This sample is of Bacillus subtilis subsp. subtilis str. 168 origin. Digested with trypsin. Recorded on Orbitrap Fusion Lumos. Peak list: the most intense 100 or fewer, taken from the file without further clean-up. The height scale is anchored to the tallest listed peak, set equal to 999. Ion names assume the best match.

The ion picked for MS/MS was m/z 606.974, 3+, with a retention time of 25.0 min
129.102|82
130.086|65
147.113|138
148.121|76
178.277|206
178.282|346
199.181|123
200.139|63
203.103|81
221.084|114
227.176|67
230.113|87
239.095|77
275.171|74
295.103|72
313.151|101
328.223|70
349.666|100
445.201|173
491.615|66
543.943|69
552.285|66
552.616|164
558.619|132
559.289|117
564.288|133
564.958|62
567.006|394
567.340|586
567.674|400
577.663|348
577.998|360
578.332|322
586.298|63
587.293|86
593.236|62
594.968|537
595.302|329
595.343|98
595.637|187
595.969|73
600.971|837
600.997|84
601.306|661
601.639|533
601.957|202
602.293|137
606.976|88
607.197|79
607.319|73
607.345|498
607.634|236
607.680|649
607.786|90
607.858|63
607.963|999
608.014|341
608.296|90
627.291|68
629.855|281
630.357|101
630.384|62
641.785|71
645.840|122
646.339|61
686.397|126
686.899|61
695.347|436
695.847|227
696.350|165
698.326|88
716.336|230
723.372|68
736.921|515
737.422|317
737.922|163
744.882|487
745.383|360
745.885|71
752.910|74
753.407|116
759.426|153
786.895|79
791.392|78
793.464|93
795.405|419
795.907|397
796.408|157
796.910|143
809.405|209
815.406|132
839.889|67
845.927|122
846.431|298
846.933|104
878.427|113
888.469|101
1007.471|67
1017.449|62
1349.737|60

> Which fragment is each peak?
prec-H2O+++ at 600.971; prec-H2O+++ isotope at 601.306; prec-H2O+++ 2nd isotope at 601.639; y12++ at 744.882; y11++ at 695.347; y13++ at 795.405; y13++ isotope at 795.907; y12++ isotope at 745.383; b13++ at 716.336; y11++ isotope at 695.847; y11++ 2nd isotope at 696.350; y13++ 2nd isotope at 796.408; y6 at 759.426; y13++ 3rd isotope at 796.910; y1 at 147.113; y14+++ at 564.288; y14++ at 845.927; b4-H2O at 313.151; y7 at 888.469; prec+++ at 606.976; b3 at 230.113; y1-H2O at 129.102; y13-NH3++ at 786.895; y2 at 275.171; y12++ 2nd isotope at 745.885; y1-NH3 at 130.086; y5 at 630.384

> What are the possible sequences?
1. GATTVERDTEEEILQK (confidence 0.99)